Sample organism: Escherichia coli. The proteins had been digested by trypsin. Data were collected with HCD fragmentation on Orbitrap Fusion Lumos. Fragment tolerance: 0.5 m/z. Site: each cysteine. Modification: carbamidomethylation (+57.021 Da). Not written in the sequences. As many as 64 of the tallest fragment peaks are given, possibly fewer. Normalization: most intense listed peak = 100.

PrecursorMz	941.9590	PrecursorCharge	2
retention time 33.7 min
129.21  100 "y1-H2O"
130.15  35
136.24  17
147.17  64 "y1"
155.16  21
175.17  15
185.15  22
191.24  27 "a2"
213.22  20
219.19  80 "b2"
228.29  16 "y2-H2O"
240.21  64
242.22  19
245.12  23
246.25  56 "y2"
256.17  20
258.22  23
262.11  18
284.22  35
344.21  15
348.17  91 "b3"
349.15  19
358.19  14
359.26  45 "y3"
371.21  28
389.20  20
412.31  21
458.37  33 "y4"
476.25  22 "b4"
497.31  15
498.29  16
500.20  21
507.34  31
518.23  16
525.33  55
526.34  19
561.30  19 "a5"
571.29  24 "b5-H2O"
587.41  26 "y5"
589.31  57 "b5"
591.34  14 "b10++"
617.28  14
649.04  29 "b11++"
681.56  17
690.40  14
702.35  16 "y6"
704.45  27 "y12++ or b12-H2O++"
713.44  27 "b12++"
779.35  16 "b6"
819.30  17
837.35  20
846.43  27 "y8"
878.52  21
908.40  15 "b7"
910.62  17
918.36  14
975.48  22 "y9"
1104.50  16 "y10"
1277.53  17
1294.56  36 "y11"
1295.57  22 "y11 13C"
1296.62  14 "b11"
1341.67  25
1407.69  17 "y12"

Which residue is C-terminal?
Lysine, written K.

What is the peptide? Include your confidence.
M[Oxidation]AEKIW[Trp->Kynurenin]EEGSDEVLVK
Confidence: 90%

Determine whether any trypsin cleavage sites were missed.
1 missed, following K4.

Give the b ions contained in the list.
b2, b3, b4, b5, b6, b7, b10, b11 and b12.